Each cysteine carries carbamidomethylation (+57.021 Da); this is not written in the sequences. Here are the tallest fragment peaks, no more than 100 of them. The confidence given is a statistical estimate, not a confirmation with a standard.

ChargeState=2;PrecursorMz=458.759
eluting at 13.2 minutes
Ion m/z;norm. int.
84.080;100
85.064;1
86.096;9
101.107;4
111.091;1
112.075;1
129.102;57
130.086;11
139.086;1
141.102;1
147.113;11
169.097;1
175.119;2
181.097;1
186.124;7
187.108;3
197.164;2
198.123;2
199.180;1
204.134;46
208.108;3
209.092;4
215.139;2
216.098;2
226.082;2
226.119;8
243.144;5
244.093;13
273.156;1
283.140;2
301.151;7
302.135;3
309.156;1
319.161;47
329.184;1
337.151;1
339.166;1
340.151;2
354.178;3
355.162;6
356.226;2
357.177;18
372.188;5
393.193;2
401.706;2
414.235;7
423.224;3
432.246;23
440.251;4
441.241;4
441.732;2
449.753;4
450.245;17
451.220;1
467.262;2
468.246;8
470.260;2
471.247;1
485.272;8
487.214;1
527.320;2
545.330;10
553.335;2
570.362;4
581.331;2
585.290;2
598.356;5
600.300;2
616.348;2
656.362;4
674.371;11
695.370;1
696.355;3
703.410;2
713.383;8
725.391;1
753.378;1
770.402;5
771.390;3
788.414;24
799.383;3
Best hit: EKNIEVGK [toss-up]
Precursor neutral mass: 915.503 Da
Fragment ions:
mz,ion
147.113,y(1)
204.134,y(2)
432.246,y(4)
545.330,y(5)
372.188,b(3)
485.272,b(4)
713.383,b(6)
770.402,b(7)
129.102,y(1)-H2O
130.086,y(1)-NH3
186.124,y(2)-H2O
187.108,y(2)-NH3
414.235,y(4)-H2O
527.320,y(5)-H2O
354.178,b(3)-H2O
355.162,b(3)-NH3
467.262,b(4)-H2O
468.246,b(4)-NH3
695.370,b(6)-H2O
696.355,b(6)-NH3
753.378,b(7)-NH3
449.753,precursor-H2O++
450.245,precursor-NH3++
339.166,internal NIE-H2O
357.177,internal NIE
84.080,K-NH3 immonium
86.096,L/I immonium
101.107,K immonium

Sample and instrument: The biological source of the sample is Lathyrus oleraceus. Experimental condition: material: chloroplast membrane fraction; extract: sucrose gradient membrane fraction, in-gel tryptic digest. The enzyme used for digestion was trypsin. MS used: Orbitrap Eclipse.